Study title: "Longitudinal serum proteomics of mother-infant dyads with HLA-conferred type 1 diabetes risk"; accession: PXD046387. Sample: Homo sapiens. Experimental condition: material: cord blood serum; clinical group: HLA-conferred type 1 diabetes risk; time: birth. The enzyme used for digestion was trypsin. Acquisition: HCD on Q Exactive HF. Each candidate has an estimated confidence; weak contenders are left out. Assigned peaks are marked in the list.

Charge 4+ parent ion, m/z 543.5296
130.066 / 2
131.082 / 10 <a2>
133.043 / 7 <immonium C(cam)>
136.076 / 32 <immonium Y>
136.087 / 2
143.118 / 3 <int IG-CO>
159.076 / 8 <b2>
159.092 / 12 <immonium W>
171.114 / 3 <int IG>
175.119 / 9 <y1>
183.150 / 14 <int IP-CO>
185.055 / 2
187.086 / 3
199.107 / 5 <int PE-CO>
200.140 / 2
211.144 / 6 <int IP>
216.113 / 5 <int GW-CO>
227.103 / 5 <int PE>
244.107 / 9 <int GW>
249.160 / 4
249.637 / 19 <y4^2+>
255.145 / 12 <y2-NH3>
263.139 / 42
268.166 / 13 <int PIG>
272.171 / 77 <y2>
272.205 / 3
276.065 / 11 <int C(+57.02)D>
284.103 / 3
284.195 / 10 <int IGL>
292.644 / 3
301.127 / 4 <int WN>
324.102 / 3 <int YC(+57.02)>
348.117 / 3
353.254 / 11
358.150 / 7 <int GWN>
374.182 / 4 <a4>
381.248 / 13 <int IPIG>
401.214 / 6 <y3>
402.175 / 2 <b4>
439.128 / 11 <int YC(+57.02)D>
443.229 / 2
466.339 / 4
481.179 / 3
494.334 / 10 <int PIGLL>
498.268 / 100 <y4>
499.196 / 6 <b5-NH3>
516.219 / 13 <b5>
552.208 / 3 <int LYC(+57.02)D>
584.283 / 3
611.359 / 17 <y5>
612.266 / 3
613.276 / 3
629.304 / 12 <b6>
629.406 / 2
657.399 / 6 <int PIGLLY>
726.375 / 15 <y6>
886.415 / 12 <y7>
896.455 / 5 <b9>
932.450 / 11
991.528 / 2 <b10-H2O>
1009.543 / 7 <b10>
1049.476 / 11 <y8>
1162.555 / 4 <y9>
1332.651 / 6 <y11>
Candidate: SAGWNIPIGLLYC(+57.02)DLPEPR (99%)
Mods: carbamidomethylation on C13 | Elemental formula: C99H151N25O28S | Monoisotopic mass: 2170.0881 Da | Precursor error: +0.5 ppm | Share of listed intensity explained: 83% | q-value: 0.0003 | Protein match: Serotransferrin (TF, P02787) | Residues: 144-162 | Protein's organism: Homo sapiens | Residues the ladder does not order: S1-A2, G3-W4, P7-I8